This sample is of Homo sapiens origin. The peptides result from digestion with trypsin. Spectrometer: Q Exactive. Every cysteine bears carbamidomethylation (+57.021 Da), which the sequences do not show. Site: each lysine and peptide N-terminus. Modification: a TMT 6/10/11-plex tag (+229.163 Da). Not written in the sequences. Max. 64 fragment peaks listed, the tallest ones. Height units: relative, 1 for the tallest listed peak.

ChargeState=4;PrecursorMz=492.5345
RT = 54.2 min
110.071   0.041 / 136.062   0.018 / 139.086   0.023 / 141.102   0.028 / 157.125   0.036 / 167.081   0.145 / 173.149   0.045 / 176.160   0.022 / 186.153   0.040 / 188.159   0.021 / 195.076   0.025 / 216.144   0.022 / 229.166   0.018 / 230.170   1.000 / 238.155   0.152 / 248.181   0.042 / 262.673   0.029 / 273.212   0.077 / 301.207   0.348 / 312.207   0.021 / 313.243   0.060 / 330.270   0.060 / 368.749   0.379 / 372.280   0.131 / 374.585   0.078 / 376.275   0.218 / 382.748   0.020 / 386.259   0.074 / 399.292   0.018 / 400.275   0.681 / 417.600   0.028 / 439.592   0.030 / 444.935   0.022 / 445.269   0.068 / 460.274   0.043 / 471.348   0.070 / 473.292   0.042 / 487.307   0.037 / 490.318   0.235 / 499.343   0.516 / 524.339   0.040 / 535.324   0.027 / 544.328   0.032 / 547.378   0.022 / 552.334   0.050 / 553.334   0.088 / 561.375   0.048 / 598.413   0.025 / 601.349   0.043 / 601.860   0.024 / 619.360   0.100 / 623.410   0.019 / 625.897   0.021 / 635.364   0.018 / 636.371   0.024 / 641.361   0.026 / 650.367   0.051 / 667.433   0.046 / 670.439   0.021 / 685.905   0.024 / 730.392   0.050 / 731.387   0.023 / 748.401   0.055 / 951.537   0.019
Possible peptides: {"AVVVS[+79.9663]PKEENK": 0.99}
Formula: C76[13C]12H151N17[15N]3O27P
Explained intensity: 67%
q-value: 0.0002
Protein: Cyclin-K (CCNK, O75909)
Observed mass: 1966.109 Da
Annotated peaks: 230.170 [whole tag], 273.212 [a1], 301.207 [b1], 372.280 [a2], 376.275 [y1], 400.275 [b2], 471.348 [a3], 473.292 [y2-NH3], 487.307 [int. KE], 490.318 [y2], 499.343 [b3], 544.328 [y5-H2O++], 553.334 [y5++], 561.375 [b7-H3PO4++], 598.413 [b4], 601.349 [y3-H2O], 601.860 [y6++], 619.360 [y3], 625.897 [b8-H3PO4++], 636.371 [y7-H3PO4++], 667.433 [b5-H3PO4], 685.905 [y8-H3PO4++], 730.392 [y4-H2O], 748.401 [y4]